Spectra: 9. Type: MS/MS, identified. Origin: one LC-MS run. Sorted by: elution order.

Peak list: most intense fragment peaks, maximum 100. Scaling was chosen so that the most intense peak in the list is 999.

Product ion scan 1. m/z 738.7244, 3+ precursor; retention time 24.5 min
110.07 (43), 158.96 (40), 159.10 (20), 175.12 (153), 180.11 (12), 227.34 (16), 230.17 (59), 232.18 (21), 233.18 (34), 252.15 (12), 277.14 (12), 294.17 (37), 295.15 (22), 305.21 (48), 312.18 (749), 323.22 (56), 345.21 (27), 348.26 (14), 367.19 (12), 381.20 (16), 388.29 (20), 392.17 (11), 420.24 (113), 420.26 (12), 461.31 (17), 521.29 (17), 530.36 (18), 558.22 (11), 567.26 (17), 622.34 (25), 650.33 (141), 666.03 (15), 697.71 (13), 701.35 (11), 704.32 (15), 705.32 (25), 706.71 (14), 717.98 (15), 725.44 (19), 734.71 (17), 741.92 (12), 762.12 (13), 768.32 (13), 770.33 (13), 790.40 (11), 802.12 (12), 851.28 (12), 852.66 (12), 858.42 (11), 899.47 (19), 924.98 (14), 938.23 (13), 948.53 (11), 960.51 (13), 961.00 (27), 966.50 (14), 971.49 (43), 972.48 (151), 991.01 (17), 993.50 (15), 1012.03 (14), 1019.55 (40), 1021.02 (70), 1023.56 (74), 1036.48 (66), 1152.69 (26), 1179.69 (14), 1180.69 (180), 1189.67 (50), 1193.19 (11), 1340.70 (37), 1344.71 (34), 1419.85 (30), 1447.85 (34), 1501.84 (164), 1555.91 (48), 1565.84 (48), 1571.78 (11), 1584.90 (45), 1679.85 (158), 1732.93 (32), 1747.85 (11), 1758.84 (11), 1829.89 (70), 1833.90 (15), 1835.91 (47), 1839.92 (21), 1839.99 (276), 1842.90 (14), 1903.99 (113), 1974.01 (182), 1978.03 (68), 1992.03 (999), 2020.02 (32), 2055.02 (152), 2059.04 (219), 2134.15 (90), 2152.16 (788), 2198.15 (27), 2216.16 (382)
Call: [TMTpro]-DTEPK[TMTpro]PGLHGM[Oxidation]DHR
Certainty: firm
Peaks accounted for:
110.07	H immonium
175.12	y(1)
294.17	y(2)-H2O
295.15	y(2)-NH3
305.21	intact tag
312.18	y(2)
420.24	b(1)
521.29	b(2)
567.26	y(5)-CH4SO
622.34	a(3)
650.33	b(3)
704.32	y(6)-CH4SO
768.32	y(6)
971.49	y(9)-CH4SO
1179.69	b(5)

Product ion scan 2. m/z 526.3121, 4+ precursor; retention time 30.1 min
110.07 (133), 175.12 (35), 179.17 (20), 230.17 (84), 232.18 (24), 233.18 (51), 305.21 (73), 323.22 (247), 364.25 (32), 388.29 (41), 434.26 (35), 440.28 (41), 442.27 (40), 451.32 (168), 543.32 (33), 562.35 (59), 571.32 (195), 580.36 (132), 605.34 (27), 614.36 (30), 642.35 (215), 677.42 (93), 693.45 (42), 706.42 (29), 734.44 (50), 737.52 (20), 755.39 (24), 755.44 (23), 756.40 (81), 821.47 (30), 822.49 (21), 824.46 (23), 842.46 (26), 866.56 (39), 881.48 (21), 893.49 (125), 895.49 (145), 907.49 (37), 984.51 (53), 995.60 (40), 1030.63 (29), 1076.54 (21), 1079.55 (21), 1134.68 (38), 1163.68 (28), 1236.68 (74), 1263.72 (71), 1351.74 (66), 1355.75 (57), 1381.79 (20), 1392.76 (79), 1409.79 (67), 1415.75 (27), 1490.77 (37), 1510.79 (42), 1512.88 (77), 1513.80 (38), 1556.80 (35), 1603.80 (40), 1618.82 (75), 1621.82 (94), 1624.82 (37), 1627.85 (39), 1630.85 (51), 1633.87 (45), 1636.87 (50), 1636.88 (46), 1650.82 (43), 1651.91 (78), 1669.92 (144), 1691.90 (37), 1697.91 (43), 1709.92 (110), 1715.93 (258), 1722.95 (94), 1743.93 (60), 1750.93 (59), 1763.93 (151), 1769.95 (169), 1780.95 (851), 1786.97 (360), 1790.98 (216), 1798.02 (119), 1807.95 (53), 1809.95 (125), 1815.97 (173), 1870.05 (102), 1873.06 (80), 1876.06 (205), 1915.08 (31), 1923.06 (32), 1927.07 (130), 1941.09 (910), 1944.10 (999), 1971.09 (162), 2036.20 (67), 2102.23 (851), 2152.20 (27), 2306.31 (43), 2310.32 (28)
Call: [TMTpro]-K[TMTpro]EEREEIEK[TMTpro]
Certainty: good
Peaks accounted for:
305.21	intact tag
451.32	y(1)
562.35	y(2)-H2O
580.36	y(2)
693.45	y(3)
737.52	b(1)
822.49	y(4)
866.56	b(2)
995.60	b(3)
1134.68	b(4)-NH3
1236.68	y(7)
1263.72	b(5)-NH3
1381.79	a(6)
1392.76	b(6)-NH3
1409.79	b(6)
1651.91	b(8)
2102.23	parent

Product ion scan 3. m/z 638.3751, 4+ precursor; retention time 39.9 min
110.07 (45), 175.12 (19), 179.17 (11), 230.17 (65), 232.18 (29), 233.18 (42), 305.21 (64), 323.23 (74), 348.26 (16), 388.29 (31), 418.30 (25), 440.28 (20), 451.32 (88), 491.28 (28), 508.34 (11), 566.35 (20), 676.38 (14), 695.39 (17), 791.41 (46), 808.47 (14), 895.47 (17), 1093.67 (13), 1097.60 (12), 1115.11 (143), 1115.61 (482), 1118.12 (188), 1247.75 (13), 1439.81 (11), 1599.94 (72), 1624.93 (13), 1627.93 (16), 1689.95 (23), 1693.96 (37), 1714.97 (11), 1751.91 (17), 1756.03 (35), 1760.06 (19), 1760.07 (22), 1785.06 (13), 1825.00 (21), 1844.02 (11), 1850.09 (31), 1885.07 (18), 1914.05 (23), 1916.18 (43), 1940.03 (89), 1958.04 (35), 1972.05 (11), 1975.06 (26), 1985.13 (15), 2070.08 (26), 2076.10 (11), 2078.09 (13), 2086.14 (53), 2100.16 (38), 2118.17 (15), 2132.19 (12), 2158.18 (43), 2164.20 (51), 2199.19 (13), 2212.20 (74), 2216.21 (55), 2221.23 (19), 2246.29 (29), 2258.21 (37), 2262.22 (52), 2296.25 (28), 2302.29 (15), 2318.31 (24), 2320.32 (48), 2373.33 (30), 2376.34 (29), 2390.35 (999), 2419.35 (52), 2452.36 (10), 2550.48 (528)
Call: [TMTpro]-IEEDK[TMTpro]K[TMTpro]EAEDK[TMTpro]
Certainty: good
Peaks accounted for:
305.21	intact tag
418.30	b(1)
451.32	y(1)
566.35	y(2)
676.38	b(3)
695.39	y(3)
791.41	b(4)
895.47	y(5)
1760.07	y(7)
1785.06	b(7)
1985.13	b(9)
2100.16	b(10)
2550.48	parent

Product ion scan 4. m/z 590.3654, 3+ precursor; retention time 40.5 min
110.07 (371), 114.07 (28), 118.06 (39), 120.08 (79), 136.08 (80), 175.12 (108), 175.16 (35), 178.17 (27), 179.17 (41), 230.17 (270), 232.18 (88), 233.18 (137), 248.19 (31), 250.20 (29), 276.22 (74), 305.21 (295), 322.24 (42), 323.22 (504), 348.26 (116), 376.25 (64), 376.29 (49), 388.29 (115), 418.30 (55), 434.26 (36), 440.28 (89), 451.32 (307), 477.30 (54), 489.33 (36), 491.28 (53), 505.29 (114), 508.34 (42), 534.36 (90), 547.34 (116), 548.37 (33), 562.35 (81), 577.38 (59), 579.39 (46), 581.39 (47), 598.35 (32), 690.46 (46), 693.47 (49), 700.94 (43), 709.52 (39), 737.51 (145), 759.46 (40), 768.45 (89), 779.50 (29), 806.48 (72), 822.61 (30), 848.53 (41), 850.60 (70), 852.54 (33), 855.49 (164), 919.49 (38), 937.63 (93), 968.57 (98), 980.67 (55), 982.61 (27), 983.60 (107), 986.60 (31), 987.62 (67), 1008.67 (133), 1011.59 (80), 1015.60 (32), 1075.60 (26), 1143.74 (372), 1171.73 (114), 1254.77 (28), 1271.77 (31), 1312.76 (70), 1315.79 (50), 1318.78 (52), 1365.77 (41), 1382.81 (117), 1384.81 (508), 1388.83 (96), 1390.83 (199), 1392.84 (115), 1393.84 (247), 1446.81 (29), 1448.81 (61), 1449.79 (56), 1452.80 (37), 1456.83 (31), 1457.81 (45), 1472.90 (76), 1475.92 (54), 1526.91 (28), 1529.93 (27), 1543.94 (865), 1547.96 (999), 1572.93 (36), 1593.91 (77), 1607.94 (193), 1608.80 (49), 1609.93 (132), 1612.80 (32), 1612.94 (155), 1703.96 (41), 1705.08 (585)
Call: [TMTpro]-K[TMTpro]ISAYM[Oxidation]K[TMTpro]
Certainty: good
Peaks accounted for:
136.08	Y immonium
305.21	intact tag
451.32	y(1)
534.36	y(2)-CH4SO
598.35	y(2)
709.52	a(1)
737.51	b(1)
768.45	y(4)-CH4SO
822.61	a(2)
850.60	b(2)
855.49	y(5)-CH4SO
919.49	y(5)
937.63	b(3)
968.57	y(6)-CH4SO
980.67	a(4)
1008.67	b(4)
1143.74	a(5)
1171.73	b(5)
1254.77	b(6)-CH4SO
1318.78	b(6)

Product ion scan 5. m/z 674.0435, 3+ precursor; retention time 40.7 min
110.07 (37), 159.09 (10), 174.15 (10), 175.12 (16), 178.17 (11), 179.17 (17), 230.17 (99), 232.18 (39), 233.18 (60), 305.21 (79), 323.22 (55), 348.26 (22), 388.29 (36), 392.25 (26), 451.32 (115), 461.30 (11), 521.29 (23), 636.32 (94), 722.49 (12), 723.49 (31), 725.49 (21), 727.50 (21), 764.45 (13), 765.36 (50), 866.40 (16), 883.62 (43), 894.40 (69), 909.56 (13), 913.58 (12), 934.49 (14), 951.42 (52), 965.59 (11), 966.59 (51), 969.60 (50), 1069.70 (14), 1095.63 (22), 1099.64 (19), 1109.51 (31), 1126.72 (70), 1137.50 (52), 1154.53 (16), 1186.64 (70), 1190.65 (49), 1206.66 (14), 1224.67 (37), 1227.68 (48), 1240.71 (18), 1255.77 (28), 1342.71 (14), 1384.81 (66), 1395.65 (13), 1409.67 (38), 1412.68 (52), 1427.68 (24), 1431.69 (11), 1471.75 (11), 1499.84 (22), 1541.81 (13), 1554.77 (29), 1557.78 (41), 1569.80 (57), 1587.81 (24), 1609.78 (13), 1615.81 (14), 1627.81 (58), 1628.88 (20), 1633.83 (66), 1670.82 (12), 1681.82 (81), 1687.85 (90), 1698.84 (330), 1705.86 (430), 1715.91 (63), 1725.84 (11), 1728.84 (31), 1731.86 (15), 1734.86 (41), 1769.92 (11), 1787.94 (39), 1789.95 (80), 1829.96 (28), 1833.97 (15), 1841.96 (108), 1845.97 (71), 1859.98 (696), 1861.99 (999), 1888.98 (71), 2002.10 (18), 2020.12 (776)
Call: [TMTpro]-SEDEEGWK[TMTpro]K[TMTpro]
Certainty: good
Peaks accounted for:
159.09	W immonium
305.21	intact tag
392.25	b(1)
451.32	y(1)
521.29	b(2)
636.32	b(3)
765.36	b(4)
866.40	a(5)
883.62	y(2)
894.40	b(5)
951.42	b(6)
1069.70	y(3)
1109.51	a(7)
1126.72	y(4)
1137.50	b(7)
1255.77	y(5)
1384.81	y(6)
1499.84	y(7)
1541.81	a(8)
1569.80	b(8)
1628.88	y(8)
2020.12	parent

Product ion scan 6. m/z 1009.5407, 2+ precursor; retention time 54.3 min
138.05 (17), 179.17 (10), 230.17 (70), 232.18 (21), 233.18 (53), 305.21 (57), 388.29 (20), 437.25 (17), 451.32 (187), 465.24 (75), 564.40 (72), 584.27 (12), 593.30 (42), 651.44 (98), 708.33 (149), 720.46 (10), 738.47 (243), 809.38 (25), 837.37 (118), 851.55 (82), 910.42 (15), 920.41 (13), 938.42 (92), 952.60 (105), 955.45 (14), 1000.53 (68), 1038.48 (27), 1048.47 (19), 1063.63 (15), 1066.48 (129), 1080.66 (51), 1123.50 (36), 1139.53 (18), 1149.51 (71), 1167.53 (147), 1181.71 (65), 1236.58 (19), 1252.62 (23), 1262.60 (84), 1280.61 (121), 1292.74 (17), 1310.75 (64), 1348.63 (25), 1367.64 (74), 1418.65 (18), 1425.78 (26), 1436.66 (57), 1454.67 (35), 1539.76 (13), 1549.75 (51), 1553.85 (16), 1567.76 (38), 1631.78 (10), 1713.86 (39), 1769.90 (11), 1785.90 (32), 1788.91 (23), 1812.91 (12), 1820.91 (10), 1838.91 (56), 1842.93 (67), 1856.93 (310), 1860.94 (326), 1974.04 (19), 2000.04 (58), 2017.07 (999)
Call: [TMTpro]-C[Carbamidomethyl]QDETQTISSLK[TMTpro]
Certainty: firm
Peaks accounted for:
305.21	intact tag
437.25	a(1)
451.32	y(1)
465.24	b(1)
564.40	y(2)
593.30	b(2)
651.44	y(3)
708.33	b(3)
720.46	y(4)-H2O
738.47	y(4)
809.38	a(4)
837.37	b(4)
851.55	y(5)
910.42	a(5)
920.41	b(5)-H2O
938.42	b(5)
952.60	y(6)
1000.53	parent-H2O++
1038.48	a(6)
1048.47	b(6)-H2O
1063.63	y(7)-NH3
1066.48	b(6)
1080.66	y(7)
1139.53	a(7)
1149.51	b(7)-H2O
1167.53	b(7)
1181.71	y(8)
1252.62	a(8)
1262.60	b(8)-H2O
1280.61	b(8)
1292.74	y(9)-H2O
1310.75	y(9)
1367.64	b(9)
1425.78	y(10)
1436.66	b(10)-H2O
1454.67	b(10)
1539.76	a(11)
1549.75	b(11)-H2O
1567.76	b(11)

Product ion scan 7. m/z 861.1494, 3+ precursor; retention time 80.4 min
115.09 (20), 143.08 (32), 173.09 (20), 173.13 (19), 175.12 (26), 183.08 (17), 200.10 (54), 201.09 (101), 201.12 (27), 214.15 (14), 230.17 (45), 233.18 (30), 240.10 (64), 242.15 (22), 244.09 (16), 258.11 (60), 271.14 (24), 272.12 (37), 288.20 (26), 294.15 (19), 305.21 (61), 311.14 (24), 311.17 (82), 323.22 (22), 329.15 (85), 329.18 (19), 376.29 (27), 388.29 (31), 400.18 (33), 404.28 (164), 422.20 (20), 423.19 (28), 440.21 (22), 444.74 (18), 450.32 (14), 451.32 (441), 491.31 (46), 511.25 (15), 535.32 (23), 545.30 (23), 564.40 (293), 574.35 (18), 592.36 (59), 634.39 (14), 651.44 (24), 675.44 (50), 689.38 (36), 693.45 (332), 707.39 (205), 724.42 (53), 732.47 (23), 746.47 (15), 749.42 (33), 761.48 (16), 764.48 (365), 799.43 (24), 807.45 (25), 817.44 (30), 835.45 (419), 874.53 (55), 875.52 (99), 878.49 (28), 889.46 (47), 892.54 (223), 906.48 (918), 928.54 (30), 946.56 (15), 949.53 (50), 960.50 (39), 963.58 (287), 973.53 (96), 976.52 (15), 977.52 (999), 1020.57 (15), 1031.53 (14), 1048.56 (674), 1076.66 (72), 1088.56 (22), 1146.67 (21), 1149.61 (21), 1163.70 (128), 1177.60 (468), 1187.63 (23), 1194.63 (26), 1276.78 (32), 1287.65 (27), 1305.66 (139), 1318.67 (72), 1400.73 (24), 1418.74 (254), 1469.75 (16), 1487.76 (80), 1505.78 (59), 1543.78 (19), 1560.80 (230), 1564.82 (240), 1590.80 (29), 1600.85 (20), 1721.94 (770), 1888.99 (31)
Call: [TMTpro]-VSTDQAAAEQLSLAQAELK[TMTpro]
Certainty: firm
Peaks accounted for:
115.09	internal AA-CO
143.08	internal AA
173.09	internal AE-CO
173.13	internal LS-CO
183.08	internal AE-H2O
200.10	internal QA
201.09	internal AE
201.12	internal LS
214.15	internal QL-CO
240.10	internal EQ-H2O
242.15	internal QL
244.09	internal DQ
258.11	internal EQ
271.14	internal QAA
272.12	internal AAE
305.21	intact tag
311.14	internal AEQ-H2O
311.17	internal QLS-H2O
329.15	internal AEQ
329.18	internal QLS
376.29	a(1)
400.18	internal AAEQ
404.28	b(1)
451.32	y(1)
491.31	b(2)
564.40	y(2)
574.35	b(3)-H2O
592.36	b(3)
675.44	y(3)-H2O
689.38	b(4)-H2O
693.45	y(3)
707.39	b(4)
746.47	y(4)-H2O
764.48	y(4)
807.45	a(5)
817.44	b(5)-H2O
835.45	b(5)
874.53	y(5)-H2O
875.52	y(5)-NH3
878.49	a(6)
889.46	b(6)-NH3
892.54	y(5)
906.48	b(6)
946.56	y(6)-NH3
949.53	a(7)
960.50	b(7)-NH3
963.58	y(6)
977.52	b(7)
1020.57	a(8)
1031.53	b(8)-NH3
1048.56	b(8)
1076.66	y(7)
1146.67	y(8)-NH3
1149.61	a(9)
1163.70	y(8)
1177.60	b(9)
1276.78	y(9)
1287.65	b(10)-H2O
1305.66	b(10)
1400.73	b(11)-H2O
1418.74	b(11)
1487.76	b(12)-H2O
1505.78	b(12)
1600.85	b(13)-H2O
1888.99	b(16)

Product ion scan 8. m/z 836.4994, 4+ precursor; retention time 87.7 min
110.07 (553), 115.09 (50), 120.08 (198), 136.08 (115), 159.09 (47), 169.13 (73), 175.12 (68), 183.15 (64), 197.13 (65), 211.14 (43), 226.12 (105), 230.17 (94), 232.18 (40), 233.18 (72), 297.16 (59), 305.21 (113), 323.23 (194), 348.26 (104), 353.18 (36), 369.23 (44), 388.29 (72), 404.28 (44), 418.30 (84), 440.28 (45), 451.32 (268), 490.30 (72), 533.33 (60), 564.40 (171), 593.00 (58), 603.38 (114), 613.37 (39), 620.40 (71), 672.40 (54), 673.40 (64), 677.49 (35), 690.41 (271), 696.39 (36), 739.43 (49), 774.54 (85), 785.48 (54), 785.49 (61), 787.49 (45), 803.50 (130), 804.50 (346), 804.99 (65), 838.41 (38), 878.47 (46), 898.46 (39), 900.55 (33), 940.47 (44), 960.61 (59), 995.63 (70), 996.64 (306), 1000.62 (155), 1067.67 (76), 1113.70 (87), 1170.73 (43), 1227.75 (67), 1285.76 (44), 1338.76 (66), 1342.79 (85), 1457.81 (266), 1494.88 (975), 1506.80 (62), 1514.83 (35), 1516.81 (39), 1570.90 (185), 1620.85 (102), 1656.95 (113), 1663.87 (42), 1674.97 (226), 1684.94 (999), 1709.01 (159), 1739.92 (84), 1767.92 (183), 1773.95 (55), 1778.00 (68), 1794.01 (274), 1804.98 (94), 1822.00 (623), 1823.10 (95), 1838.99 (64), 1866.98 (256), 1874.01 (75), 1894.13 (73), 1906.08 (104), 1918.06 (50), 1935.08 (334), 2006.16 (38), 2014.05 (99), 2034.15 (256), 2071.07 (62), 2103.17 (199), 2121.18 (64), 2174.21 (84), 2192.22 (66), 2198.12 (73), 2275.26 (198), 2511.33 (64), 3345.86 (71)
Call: [TMTpro]-NAISLPVIGGPQALTLPTTQAPPK[TMTpro]PPR
Certainty: good
Peaks accounted for:
175.12	y(1)
305.21	intact tag
369.23	y(3)
490.30	b(2)
603.38	b(3)
672.40	b(4)-H2O
690.41	b(4)
785.48	b(5)-H2O
803.50	b(5)
900.55	b(6)
995.63	y(6)

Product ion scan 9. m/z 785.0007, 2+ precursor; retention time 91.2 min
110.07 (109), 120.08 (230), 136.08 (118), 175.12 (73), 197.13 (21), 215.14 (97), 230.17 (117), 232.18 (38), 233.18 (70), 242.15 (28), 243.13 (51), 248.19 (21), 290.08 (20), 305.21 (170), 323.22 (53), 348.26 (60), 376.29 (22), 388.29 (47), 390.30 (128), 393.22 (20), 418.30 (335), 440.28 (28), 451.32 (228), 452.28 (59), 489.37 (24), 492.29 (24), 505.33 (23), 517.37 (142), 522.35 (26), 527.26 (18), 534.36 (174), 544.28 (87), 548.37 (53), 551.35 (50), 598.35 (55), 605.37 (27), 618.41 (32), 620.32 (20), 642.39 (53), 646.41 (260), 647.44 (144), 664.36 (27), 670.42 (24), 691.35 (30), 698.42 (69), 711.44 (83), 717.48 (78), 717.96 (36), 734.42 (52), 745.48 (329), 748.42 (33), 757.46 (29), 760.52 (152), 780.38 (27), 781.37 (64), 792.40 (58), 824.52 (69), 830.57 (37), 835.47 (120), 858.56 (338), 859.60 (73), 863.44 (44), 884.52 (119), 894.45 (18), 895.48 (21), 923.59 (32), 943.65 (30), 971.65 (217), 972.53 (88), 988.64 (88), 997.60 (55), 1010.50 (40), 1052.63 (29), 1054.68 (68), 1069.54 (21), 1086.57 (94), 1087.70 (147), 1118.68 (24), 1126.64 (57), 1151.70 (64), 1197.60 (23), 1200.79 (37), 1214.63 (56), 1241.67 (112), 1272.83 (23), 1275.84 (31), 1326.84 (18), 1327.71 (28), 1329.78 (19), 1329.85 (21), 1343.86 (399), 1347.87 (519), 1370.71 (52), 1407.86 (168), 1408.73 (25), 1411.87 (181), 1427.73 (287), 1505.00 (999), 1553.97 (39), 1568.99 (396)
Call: [TMTpro]-IVEVLLM[Oxidation]K[TMTpro]
Certainty: firm
Peaks accounted for:
305.21	intact tag
390.30	a(1)
418.30	b(1)
451.32	y(1)
489.37	a(2)
517.37	b(2)
534.36	y(2)-CH4SO
598.35	y(2)
618.41	a(3)
646.41	b(3)
647.44	y(3)-CH4SO
711.44	y(3)
717.48	a(4)
745.48	b(4)
760.52	y(4)-CH4SO
824.52	y(4)
830.57	a(5)
858.56	b(5)
859.60	y(5)-CH4SO
923.59	y(5)
943.65	a(6)
971.65	b(6)
988.64	y(6)-CH4SO
1052.63	y(6)
1054.68	b(7)-CH4SO
1087.70	y(7)-CH4SO
1118.68	b(7)
1151.70	y(7)
1568.99	parent

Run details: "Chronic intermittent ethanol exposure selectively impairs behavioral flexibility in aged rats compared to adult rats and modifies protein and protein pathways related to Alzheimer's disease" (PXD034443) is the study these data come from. The material is from Rattus norvegicus. Sample details: material: hippocampus; time: aged (70 weeks old at start); tmt mix: ethanol gavage and water gavage rats; fraction: 21. Digestion protease: trypsin. Source instrument: Q Exactive HF.